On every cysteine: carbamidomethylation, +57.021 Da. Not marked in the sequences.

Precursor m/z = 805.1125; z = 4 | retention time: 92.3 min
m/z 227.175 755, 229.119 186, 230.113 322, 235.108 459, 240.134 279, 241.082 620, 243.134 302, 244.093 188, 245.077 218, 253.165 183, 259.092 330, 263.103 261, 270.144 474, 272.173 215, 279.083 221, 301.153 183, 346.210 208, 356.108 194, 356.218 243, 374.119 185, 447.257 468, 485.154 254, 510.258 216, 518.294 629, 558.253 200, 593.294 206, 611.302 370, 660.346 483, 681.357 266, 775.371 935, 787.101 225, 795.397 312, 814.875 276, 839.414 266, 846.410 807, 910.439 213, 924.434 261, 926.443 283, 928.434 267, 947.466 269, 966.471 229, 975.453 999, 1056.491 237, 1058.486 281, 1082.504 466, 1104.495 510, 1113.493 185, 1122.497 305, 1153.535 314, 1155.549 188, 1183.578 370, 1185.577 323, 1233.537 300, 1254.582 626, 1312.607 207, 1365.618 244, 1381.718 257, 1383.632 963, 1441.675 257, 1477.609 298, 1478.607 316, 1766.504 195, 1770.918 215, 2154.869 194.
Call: IRQFDDAEEEEDIWEEKEMNYATQAK
Posterior probability: 99%
Also possible: none close
Modified residues: none; Monoisotopic mass: 3216.4194 Da; Matched intensity: 42%; Species: Dicentrarchus labrax
Peak identities: b2-NH3 253.165; int(ATQ) 301.153; y3 346.210; int(EED-H2O) 356.108; int(EED) 374.119; y4 447.257; y5 518.294; int(IWEE) 558.253; b5 660.346; y6 681.357; b6 775.371; y7 795.397; b7 846.410; y8 926.443; y15++ 928.434; b8 975.453; b9 1104.495; y18-NH3++ 1113.493; y10 1183.578; b10 1233.537; y11 1312.607; y12 1441.675; b12 1477.609; b12 13C 1478.607
Another precursor seems to contribute: LIETADQDLTDFTK, charge 2, m/z 805.40; its peaks: b2 227.175; b3 356.218; y4 510.258; y5 611.302; y7 839.414; y9 1082.504; y10 1153.535; y11 1254.582; y12 1383.632

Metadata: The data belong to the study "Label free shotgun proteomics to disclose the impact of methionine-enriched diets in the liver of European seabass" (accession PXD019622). The sample was obtained from Dicentrarchus labrax. Conditions of this sample: material: liver; time: 85 days of feeding. The proteins were cleaved with trypsin. Measurements were performed with Q Exactive as the instrument.